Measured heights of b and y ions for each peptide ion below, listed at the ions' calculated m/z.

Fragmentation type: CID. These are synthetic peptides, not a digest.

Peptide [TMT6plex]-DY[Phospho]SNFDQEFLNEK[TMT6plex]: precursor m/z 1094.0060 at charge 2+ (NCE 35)
mz[345.197]=0.070 "b1+"
mz[376.276]=0.190 "y1+"
mz[505.318]=0.100 "y2+"
mz[588.227]=0.040 "b2+"
mz[619.361]=0.160 "y3+"
mz[675.259]=0.040 "b3+"
mz[699.859]=0.020 "y9++"
mz[732.445]=0.160 "y4+"
mz[789.302]=0.080 "b4+"
mz[800.396]=0.020 "y11++"
mz[879.514]=0.290 "y5+"
mz[921.911]=0.030 "y12++"
mz[936.370]=0.120 "b5+"
mz[1008.556]=0.150 "y6+"
mz[1051.397]=1.000 "b6+"
mz[1136.615]=0.560 "y7+"
mz[1179.456]=0.090 "b7+"
mz[1251.642]=0.110 "y8+"
mz[1308.498]=0.160 "b8+"
mz[1398.710]=0.090 "y9+"
mz[1455.567]=0.110 "b9+"
mz[1512.753]=0.060 "y10+"
mz[1568.651]=0.110 "b10+"
mz[1599.785]=0.040 "y11+"
mz[1682.694]=0.070 "b11+"
mz[1811.736]=0.070 "b12+"
mz[1842.815]=0.060 "y12+"

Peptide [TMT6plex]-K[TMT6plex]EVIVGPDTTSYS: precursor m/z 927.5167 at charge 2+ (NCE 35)
mz[457.193]=0.010 "y4+"
mz[542.860]=0.060 "b6++"
mz[558.241]=0.010 "y5+"
mz[587.428]=0.010 "b1+"
mz[591.387]=0.030 "b7++"
mz[648.900]=1.000 "b8++"
mz[673.268]=0.020 "y6+"
mz[699.424]=0.290 "b9++"
mz[749.948]=0.370 "b10++"
mz[770.320]=0.090 "y7+"
mz[793.464]=0.540 "b11++"
mz[815.539]=0.320 "b3+"
mz[827.342]=0.160 "y8+"
mz[874.995]=0.480 "b12++"
mz[928.623]=0.050 "b4+"
mz[1027.692]=0.680 "b5+"
mz[1039.494]=0.030 "y10+"
mz[1084.713]=0.220 "b6+"
mz[1296.793]=0.060 "b8+"
mz[1397.840]=0.030 "b9+"
mz[1498.888]=0.010 "b10+"
mz[1585.920]=0.010 "b11+"

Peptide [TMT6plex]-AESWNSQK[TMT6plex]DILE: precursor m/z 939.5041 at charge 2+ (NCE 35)
mz[301.207]=0.020 "b1+"
mz[430.250]=0.050 "b2+"
mz[517.282]=0.030 "b3+"
mz[588.327]=0.020 "y8++"
mz[681.367]=0.030 "y9++"
mz[695.380]=0.060 "b8++"
mz[703.361]=0.050 "b4+"
mz[752.893]=1.000 "b9++"
mz[789.404]=0.010 "y11++"
mz[809.435]=0.360 "b10++"
mz[817.404]=0.040 "b5+"
mz[846.513]=0.050 "y5+"
mz[865.978]=0.430 "b11++"
mz[904.436]=0.040 "b6+"
mz[1032.495]=0.020 "b7+"
mz[1061.604]=0.040 "y7+"
mz[1175.647]=0.040 "y8+"
mz[1361.726]=0.020 "y9+"
mz[1448.758]=0.030 "y10+"
mz[1577.801]=0.020 "y11+"

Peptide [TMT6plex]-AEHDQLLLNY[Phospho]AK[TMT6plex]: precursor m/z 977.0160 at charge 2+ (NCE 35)
mz[301.207]=0.070 "b1+"
mz[376.276]=0.420 "y1+"
mz[430.250]=0.230 "b2+"
mz[447.313]=0.110 "y2+"
mz[515.780]=0.010 "y6++"
mz[567.309]=0.150 "b3+"
mz[572.322]=0.040 "y7++"
mz[575.327]=0.010 "b8++"
mz[632.348]=0.010 "b9++"
mz[636.352]=0.030 "y8++"
mz[682.336]=1.000 "b4+"
mz[690.343]=0.120 "y3+"
mz[693.865]=0.040 "y9++"
mz[753.863]=0.040 "b10++"
mz[762.395]=0.050 "y10++"
mz[789.382]=0.070 "b11++"
mz[804.385]=0.410 "y4+"
mz[810.394]=0.250 "b5+"
mz[826.916]=0.040 "y11++"
mz[917.469]=0.450 "y5+"
mz[923.478]=0.710 "b6+"
mz[1030.554]=0.350 "y6+"
mz[1036.562]=0.390 "b7+"
mz[1143.638]=0.220 "y7+"
mz[1149.646]=0.270 "b8+"
mz[1263.689]=0.130 "b9+"
mz[1271.696]=0.030 "y8+"
mz[1386.723]=0.170 "y9+"
mz[1506.719]=0.090 "b10+"
mz[1523.782]=0.130 "y10+"
mz[1577.756]=0.180 "b11+"
mz[1652.825]=0.020 "y11+"